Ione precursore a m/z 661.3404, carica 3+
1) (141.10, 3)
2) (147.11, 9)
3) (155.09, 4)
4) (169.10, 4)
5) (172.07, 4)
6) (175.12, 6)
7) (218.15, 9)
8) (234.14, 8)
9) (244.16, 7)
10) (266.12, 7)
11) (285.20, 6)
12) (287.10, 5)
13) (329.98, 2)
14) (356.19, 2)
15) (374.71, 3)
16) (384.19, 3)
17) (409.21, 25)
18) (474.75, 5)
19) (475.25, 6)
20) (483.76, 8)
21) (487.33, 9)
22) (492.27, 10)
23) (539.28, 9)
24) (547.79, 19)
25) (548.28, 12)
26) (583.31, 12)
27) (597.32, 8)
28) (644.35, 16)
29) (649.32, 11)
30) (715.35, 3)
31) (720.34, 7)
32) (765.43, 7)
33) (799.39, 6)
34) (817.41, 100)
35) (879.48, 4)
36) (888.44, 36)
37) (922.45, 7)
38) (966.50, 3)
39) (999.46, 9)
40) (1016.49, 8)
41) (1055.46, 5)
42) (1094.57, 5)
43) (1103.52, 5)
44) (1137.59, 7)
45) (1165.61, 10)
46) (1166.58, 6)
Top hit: RKPPTANNSQAPATNSEAK
Confidence: near certain, 99%
Other possibilities: none
Chemical formula: C81H136N28O30
Backbone bonds with an ion: 10 of 18
Protein match: Serine/threonine-protein kinase tousled-like 1 (Tlk1, Q8C0V0)
Position in protein: 349-367
Species: Mus musculus
Matched peaks: 147.11 y1; 218.15 y2; 649.32 y6; 720.34 y7; 817.41 y8; 409.21 y8^2; 888.44 y9; 1016.49 y10; 1103.52 y11; 285.20 b2; 765.43 b7; 879.48 b8; 966.50 b9; 483.76 b9^2; 1094.57 b10; 547.79 b10^2; 1165.61 b11; 583.31 b11^2; 266.12 y5-NH3^2; 799.39 y8-H2O; 999.46 y10-NH3; 374.71 b7-NH3^2; 474.75 b9-H2O^2; 475.25 b9-NH3^2; 539.28 b10-NH3^2; 141.10 AP-CO internal; 169.10 AP internal; 384.19 PTAN internal

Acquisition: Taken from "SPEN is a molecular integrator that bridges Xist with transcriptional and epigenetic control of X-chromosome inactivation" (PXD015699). Sample origin: Mus musculus. Sample conditions: material: nuclear extract; extract: GFP-trap immunoprecipitate. The enzyme used for digestion was trypsin. Instrument and fragmentation method: Q Exactive HF-X, HCD.